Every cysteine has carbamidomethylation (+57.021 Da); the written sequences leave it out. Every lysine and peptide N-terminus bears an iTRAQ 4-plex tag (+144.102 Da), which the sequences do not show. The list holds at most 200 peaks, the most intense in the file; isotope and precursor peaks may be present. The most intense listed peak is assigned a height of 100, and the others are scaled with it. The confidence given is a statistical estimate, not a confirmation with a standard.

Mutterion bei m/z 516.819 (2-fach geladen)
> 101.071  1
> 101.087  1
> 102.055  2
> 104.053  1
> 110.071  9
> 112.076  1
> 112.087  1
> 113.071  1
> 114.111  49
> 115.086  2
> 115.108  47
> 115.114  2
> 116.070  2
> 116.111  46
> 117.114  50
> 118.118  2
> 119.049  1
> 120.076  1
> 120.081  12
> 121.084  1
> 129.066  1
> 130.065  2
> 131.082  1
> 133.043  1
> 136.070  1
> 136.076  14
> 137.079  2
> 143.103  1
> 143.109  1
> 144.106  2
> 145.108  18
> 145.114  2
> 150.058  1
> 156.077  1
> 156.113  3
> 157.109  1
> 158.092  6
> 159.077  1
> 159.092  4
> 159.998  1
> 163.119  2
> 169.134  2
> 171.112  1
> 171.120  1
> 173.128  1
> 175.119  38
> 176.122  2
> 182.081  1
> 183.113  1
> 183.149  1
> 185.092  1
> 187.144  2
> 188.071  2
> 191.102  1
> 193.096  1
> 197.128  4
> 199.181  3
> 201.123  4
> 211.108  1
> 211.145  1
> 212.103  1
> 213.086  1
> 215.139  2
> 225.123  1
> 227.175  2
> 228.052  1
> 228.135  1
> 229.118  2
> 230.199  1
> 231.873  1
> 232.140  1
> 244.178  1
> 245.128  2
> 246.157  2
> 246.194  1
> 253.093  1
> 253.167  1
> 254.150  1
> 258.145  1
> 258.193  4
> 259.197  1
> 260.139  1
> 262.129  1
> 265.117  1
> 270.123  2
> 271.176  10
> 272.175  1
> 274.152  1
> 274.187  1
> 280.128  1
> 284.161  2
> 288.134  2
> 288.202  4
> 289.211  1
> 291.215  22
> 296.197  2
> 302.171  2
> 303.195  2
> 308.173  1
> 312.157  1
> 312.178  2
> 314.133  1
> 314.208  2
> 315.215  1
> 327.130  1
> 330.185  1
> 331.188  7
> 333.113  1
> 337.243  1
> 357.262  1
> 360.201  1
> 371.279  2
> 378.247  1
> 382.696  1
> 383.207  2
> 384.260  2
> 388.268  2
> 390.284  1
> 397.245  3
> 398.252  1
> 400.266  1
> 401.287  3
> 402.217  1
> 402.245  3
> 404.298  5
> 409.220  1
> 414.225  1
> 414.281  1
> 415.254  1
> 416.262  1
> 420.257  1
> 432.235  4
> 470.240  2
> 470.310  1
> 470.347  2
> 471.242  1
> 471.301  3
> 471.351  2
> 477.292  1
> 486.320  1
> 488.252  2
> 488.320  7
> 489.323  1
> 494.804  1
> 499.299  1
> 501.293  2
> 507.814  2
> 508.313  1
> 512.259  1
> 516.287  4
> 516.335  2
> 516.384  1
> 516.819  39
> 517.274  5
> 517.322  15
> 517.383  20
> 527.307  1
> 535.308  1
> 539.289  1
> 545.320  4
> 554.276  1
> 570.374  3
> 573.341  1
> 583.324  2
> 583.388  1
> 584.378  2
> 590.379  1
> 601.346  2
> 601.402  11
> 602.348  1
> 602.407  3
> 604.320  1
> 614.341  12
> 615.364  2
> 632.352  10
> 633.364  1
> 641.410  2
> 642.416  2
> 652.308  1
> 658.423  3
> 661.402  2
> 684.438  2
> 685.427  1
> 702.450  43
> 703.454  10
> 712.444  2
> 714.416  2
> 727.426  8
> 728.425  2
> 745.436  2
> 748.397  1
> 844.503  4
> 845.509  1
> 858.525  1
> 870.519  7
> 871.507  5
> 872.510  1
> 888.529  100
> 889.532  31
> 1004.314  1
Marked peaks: 175.119 = y1 +R | 288.202 = y2 +L | 401.287 = y3 +L | 488.320 = y4 +S | 601.402 = y5 +L | 702.450 = y6 +T | 331.188 = b1 +W | 432.235 = b2 +T | 545.320 = b3 +L | 632.352 = b4 +S | 745.436 = b5 +L | 858.525 = b6 +L | 157.109 = y1-H2O | 158.092 = y1-NH3 | 271.176 = y2-NH3 | 384.260 = y3-NH3 | 470.310 = y4-H2O | 583.388 = y5-H2O | 584.378 = y5-NH3 | 684.438 = y6-H2O | 685.427 = y6-NH3 | 414.225 = b2-H2O | 527.307 = b3-H2O | 614.341 = b4-H2O | 727.426 = b5-H2O | 303.195 = a1 | 507.814 = p-H2O++ | 516.819 = p++ | 284.161 = int. TLS-H2O | 296.197 = int. LSL-H2O | 302.171 = int. TLS | 314.208 = int. LSL | 415.254 = int. TLSL | 112.087 = R-NH3 immonium | 159.092 = W immonium | 145.108 = whole tag | 114.111 = tag reporter | 115.108 = tag reporter | 115.114 = tag reporter | 116.111 = tag reporter | 117.114 = tag reporter | 118.118 = tag reporter isotope | 176.122 = y1 isotope | 489.323 = y4 isotope | 508.313 = p-H2O++ isotope | 517.322 = p++ isotope | 602.407 = y5 isotope | 703.454 = y6 isotope | 728.425 = b5-H2O isotope
Peptide candidates: {"WTLSLLR": "99%"}
Elemental formula: C46[13C]3H81N12[15N]O11 | Theoretical neutral mass: 1031.6250 Da | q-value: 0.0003 | Species: Mus musculus | Measured neutral mass: 1031.623 Da

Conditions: The sample was prepared from Mus musculus. Conditions of this sample: material: sperm; itraq mix: Cmtm4 knockout and wild type. Digestion protease: trypsin. Mass spectrometer used: Q Exactive.